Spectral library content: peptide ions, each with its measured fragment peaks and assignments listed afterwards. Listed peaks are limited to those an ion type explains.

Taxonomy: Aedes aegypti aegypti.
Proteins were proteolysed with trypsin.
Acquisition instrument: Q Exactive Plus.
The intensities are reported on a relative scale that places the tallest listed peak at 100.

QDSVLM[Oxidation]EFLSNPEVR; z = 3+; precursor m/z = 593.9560
101.071 <4> a1 / 102.055 <11> imm. E / 120.081 <100> imm. F /
175.119 <17> y1 / 201.123 <3> internal LS / 202.082 <4> internal SN /
227.067 <3> b2-NH3 / 227.102 <6> internal PE / 244.093 <5> b2 /
250.644 <11> y4(2+) / 259.074 <4> internal M[Oxidation]E-H2O / 261.126 <5> internal LM[Oxidation] /
274.187 <25> y2 / 277.085 <17> internal M[Oxidation]E / 313.114 <4> b3-H2O /
326.171 <4> internal PEV / 331.124 <4> b3 / 390.168 <9> internal LM[Oxidation]E /
403.231 <4> y3 / 412.182 <9> b4-H2O / 413.165 <8> b4-NH3 /
424.152 <5> internal M[Oxidation]EF / 430.192 <7> b4 / 483.256 <10> y4-NH3 /
500.282 <48> y4 / 525.266 <10> b5-H2O / 526.253 <8> b5-NH3 /
543.277 <14> b5 / 597.300 <5> y5-NH3 / 614.325 <20> y5 /
672.301 <5> b6-H2O / 673.287 <6> b6-NH3 / 684.333 <3> y6-NH3 /
690.311 <6> b6 / 701.357 <78> y6 / 797.417 <4> y7-NH3 /
801.343 <9> b7-H2O / 814.440 <41> y7 / 819.355 <16> b7 /
948.406 <3> b8-H2O / 961.510 <11> y8 / 966.414 <3> b8 /
1090.548 <7> y9
Conf.: 99%